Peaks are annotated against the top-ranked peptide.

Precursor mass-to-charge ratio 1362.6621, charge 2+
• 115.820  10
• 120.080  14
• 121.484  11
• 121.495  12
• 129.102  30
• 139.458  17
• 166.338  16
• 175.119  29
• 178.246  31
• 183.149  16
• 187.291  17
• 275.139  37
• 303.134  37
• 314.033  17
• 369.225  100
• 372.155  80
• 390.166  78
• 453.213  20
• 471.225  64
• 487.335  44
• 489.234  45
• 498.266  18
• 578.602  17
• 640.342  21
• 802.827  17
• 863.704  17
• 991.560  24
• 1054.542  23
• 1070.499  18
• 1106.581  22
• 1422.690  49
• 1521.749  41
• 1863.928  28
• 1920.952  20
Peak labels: 487.335 -> y4 | 991.560 -> y8 | 1106.581 -> y9 +D | 1422.690 -> y12 +NSD | 1521.749 -> y13 +V | 1863.928 -> y16 +GWV | 1920.952 -> y17 +G | 303.134 -> b2 +[+26.0157]-EF | 390.166 -> b3 +S | 489.234 -> b4 +V | 129.102 -> y1-H2O | 372.155 -> b3-H2O | 471.225 -> b4-H2O | 275.139 -> a2 | 120.080 -> immonium F
Proposed peptide: [+26.0157]-EFSVVDTGGWVVNSDDIFEDAIRK (tentative, 40%)

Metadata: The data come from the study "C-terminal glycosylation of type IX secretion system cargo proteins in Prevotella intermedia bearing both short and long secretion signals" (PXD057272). Taxon: Prevotella intermedia ATCC 25611 = DSM 20706. Experimental condition: strain: ATCC 25611; medium: brain-heart infusion and tryptic soy broth with hemin, vitamin K and cysteine; time: 24 h growth. Protease for the digest: trypsin. Acquisition instrument: Orbitrap Fusion Lumos.